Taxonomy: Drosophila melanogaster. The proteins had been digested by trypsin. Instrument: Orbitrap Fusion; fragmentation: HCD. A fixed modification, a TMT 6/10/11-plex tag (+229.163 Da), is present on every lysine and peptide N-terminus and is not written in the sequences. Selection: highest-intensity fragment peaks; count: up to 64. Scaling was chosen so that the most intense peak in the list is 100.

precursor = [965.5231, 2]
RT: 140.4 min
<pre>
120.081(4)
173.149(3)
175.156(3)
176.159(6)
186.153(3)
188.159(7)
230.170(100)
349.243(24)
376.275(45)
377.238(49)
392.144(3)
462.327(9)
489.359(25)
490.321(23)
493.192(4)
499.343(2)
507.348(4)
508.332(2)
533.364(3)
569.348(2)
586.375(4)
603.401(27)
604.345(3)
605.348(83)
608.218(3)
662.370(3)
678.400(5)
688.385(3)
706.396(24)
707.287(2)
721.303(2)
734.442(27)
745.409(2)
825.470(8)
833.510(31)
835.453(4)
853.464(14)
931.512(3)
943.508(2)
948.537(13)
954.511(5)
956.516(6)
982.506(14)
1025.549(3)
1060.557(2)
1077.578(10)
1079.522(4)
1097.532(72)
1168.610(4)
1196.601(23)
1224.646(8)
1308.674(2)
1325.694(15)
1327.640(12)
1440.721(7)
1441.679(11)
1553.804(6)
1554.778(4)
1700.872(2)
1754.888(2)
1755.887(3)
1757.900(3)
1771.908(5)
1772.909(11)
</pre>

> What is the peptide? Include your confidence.
FLDTFEDVMNLK - very strong

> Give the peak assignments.
120.081 [immonium F] | 230.170 [tag ion] | 349.243 [a1] | 376.275 [y1] | 377.238 [b1] | 392.144 [int(FED)] | 462.327 [a2] | 489.359 [y2] | 490.321 [b2] | 493.192 [int(DTFE)] | 586.375 [y3-NH3] | 603.401 [y3] | 605.348 [b3] | 678.400 [a4] | 688.385 [b4-H2O] | 706.396 [b4] | 734.442 [y4] | 825.470 [a5] | 833.510 [y5] | 835.453 [b5-H2O] | 853.464 [b5] | 931.512 [y6-NH3] | 948.537 [y6] | 954.511 [a6] | 956.516 [precursor-H2O²⁺] | 982.506 [b6] | 1060.557 [y7-NH3] | 1077.578 [y7] | 1079.522 [b7-H2O] | 1097.532 [b7] | 1168.610 [a8] | 1196.601 [b8] | 1224.646 [y8] | 1308.674 [y9-NH3] | 1325.694 [y9] | 1327.640 [b9] | 1440.721 [y10] | 1441.679 [b10] | 1553.804 [y11] | 1554.778 [b11]

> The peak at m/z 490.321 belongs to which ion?
Assignment for m/z 490.321: b2, i.e. the first 2 residues (FL), charge 1+.

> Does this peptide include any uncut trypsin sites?
Zero missed sites.

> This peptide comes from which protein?
Zinc finger protein ZPR1 (Zpr1, Q9W379), residues 387 to 398.